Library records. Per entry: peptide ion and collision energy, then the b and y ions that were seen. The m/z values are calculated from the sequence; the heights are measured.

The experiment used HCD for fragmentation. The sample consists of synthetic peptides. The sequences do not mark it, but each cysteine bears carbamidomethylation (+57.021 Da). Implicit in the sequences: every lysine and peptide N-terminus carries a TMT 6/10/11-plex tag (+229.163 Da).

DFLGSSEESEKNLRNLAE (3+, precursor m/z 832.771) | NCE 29
148.060 8 y1
219.098 8 y2
332.182 2 y3
345.197 100 b1
492.266 33 b2
593.859 56 y8 2+
602.326 17 y5
605.350 35 b3
658.380 5 y9 2+
662.371 14 b4
701.896 70 y10 2+
715.410 20 y6
749.403 15 b5
766.418 51 y11 2+
829.453 12 y7
830.939 8 y12 2+
834.430 24 b11 2+
836.435 10 b6
874.455 8 y13 2+
891.452 20 b12 2+
917.971 7 y14 2+
946.482 39 y15 2+
947.994 14 b13 2+
965.478 18 b7
1003.024 22 y16 2+
1076.558 39 y17 2+
1094.520 18 b8
1186.711 4 y8
1310.595 9 b10

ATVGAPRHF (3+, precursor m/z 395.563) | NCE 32
166.086 17 y1
278.653 25 y4 2+
301.207 25 b1
303.145 13 y2
314.172 4 y5 2+
342.682 4 y6 2+
392.217 3 y7 2+
402.255 100 b2
441.772 33 b7 2+
459.246 7 y3
501.323 19 b3
510.301 10 b8 2+
556.299 82 y4
558.345 88 b4
627.336 11 y5
629.382 13 b5
684.358 47 y6
783.426 2 y7
882.536 2 b7

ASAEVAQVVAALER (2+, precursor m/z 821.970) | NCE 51
175.119 60 y1
301.207 35 b1
304.162 6 y2
388.239 38 b2
417.246 5 y3
459.276 29 b3
488.283 6 y4
559.320 7 y5
588.319 100 b4
658.388 3 y6
687.387 57 b5
757.457 4 y7
758.425 35 b6
885.515 2 y8
886.483 21 b7
956.552 2 y9
985.552 3 b8
1055.621 2 y10

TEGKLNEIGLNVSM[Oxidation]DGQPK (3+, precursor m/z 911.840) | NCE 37
331.218 4 b1
376.276 11 y1
437.774 4 b4 2+
460.260 8 b2
473.328 100 y2
494.316 4 b5 2+
551.337 11 b6 2+
601.387 3 y3
615.858 46 b7 2+
658.409 36 y4
672.400 19 b8 2+
700.911 39 b9 2+
757.453 18 b10 2+
773.435 9 y5
814.475 47 b11 2+
864.009 12 b12 2+
874.540 4 b4
907.525 4 b13 2+
920.471 2 y6
987.624 2 b5
1101.667 3 b6
1230.709 4 b7
1343.793 2 b8
1400.815 2 b9
1513.899 1 b10

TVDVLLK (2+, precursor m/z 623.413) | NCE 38
331.218 63 b1
376.276 83 y1
430.286 23 b2
489.360 41 y2
545.313 100 b3
602.444 30 y3
644.382 34 b4
701.512 35 y4
757.466 31 b5
816.539 15 y5
870.550 14 b6
915.608 11 y6

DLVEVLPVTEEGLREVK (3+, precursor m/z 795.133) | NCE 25
345.197 36 b1
376.276 65 y1
458.281 31 b2
465.800 79 y6 2+
475.344 18 y2
530.322 90 y7 2+
557.350 41 b3
604.387 16 y3
686.392 33 b4
743.427 72 y11 2+
785.461 73 b5
799.969 42 y12 2+
849.504 54 y13 2+
898.545 46 b6
914.025 100 y14 2+
955.028 22 b15 2+
963.559 64 y15 2+
1004.562 19 b16 2+
1020.101 45 y16 2+
1453.799 22 b11

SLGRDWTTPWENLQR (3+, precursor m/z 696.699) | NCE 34
175.119 75 y1
303.178 8 y2
317.202 12 b1
322.208 12 b4 2+
379.722 59 b5 2+
416.262 8 y3
430.286 10 b2
471.743 16 y7 2+
472.761 6 b6 2+
487.308 12 b3
523.285 8 b7 2+
530.305 35 y4
573.809 37 b8 2+
622.335 6 b9 2+
659.347 29 y5
715.375 29 b10 2+
758.436 10 b5
779.896 43 b11 2+
801.395 6 y12 2+
836.918 55 b12 2+
845.426 31 y6
886.447 6 y14 2+
893.460 10 b13 2+
942.479 100 y7
957.489 16 b14 2+
1043.527 27 y8
1144.575 18 y9
1146.610 12 b8
1330.654 18 y10
1445.681 6 y11

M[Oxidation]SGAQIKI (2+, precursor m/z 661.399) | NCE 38
377.206 35 b1
464.238 9 b2
489.360 100 y2
521.259 7 b3
592.296 10 b4
595.852 34 b7 2+
602.444 41 y3
720.355 19 b5
730.502 24 y4
801.540 19 y5
833.439 13 b6
858.561 81 y6
945.593 80 y7

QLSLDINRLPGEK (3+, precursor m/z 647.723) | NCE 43
253.163 4 y2 2+
358.229 81 b1
376.276 33 y1
464.793 2 y6 2+
471.313 32 b2
505.318 7 y2
521.814 2 y7 2+
558.345 39 b3
562.340 33 y3
578.356 15 y8 2+
585.346 6 b8 2+
659.393 91 y4
671.429 13 b4
735.927 3 y11 2+
772.477 13 y5
783.446 1 b12 2+
786.456 100 b5
792.470 5 y12 2+
899.540 10 b6
1013.583 11 b7
1155.705 2 y8
1270.732 2 y9
1383.816 2 y10
1470.848 2 y11

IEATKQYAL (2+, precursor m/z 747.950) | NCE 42
132.102 3 y1
203.139 4 y2
343.254 83 b1
472.297 100 b2
501.323 41 b5 2+
543.334 56 b3
565.353 82 b6 2+
644.382 42 b4
646.884 41 b7 2+
682.403 13 b8 2+
851.519 15 y5
952.567 10 y6
1001.640 2 b5
1023.604 14 y7
1152.646 16 y8

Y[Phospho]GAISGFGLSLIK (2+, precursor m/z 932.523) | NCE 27
376.276 100 y1
473.200 15 b1
489.360 31 y2
601.258 14 b3
602.444 17 y3
689.476 24 y4
714.343 32 b4
801.375 13 b5
802.560 7 y5
858.396 7 b6
859.581 26 y6
1005.464 19 b7
1006.650 8 y7
1062.486 6 b8
1150.703 24 y9
1175.570 15 b9
1263.787 7 y10
1375.686 7 b11
1391.846 5 y12
1488.770 26 b12

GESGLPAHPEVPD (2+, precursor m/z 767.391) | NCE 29
231.098 10 y2
330.166 4 y3
416.234 2 b2
489.764 29 b8 2+
538.290 3 b9 2+
556.261 12 y5
560.288 2 b4
602.812 71 b10 2+
652.346 100 b11 2+
673.372 17 b5
693.320 1 y6
700.872 2 b12 2+
770.425 1 b6
841.462 19 b7
861.410 1 y8
978.521 27 b8